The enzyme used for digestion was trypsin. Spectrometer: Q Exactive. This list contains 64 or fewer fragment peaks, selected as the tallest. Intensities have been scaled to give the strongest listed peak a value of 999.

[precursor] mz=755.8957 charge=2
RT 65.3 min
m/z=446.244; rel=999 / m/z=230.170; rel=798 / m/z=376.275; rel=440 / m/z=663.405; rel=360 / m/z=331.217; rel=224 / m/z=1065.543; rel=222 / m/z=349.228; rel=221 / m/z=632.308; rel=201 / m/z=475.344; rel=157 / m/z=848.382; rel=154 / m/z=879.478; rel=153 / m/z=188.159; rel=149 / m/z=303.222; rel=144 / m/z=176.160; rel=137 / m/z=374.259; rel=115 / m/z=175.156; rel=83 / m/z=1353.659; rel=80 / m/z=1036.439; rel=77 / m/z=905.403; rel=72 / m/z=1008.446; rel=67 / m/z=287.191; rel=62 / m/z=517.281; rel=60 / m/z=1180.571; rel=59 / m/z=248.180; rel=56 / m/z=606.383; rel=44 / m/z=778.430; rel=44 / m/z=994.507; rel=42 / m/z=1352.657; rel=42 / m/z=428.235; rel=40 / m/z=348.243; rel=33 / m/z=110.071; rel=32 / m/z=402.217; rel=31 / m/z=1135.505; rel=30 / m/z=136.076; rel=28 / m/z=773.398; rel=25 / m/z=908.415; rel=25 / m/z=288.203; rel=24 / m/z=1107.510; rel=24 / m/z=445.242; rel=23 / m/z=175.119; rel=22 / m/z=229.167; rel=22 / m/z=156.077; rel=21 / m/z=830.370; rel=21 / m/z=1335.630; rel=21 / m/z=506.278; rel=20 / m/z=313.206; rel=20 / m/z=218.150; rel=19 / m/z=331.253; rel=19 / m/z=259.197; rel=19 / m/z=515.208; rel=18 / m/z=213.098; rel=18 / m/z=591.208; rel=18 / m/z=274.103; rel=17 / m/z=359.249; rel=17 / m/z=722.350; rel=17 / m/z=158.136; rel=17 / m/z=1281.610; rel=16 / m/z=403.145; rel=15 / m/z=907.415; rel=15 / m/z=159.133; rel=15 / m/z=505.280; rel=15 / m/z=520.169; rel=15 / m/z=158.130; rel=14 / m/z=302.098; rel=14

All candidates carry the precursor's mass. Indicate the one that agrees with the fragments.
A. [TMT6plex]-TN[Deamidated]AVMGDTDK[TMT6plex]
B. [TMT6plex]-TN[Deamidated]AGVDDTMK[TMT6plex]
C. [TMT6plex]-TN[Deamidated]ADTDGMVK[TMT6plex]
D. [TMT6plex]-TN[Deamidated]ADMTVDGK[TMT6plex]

Select C ([TMT6plex]-TN[Deamidated]ADTDGMVK[TMT6plex]).

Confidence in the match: confident
Fragment annotation: 230.170 is intact tag | 274.103 is int. TDG | 302.098 is int. N[Deamidated]AD | 303.222 is a1 | 331.217 is b1 | 359.249 is y1-NH3 | 376.275 is y1 | 403.145 is int. N[Deamidated]ADT | 428.235 is b2-H2O | 446.244 is b2 | 475.344 is y2 | 517.281 is b3 | 606.383 is y3 | 632.308 is b4 | 663.405 is y4 | 778.430 is y5 | 830.370 is b6-H2O | 848.382 is b6 | 879.478 is y6 | 905.403 is b7 | 994.507 is y7 | 1008.446 is a8 | 1036.439 is b8 | 1065.543 is y8 | 1107.510 is a9 | 1135.505 is b9 | 1180.571 is y9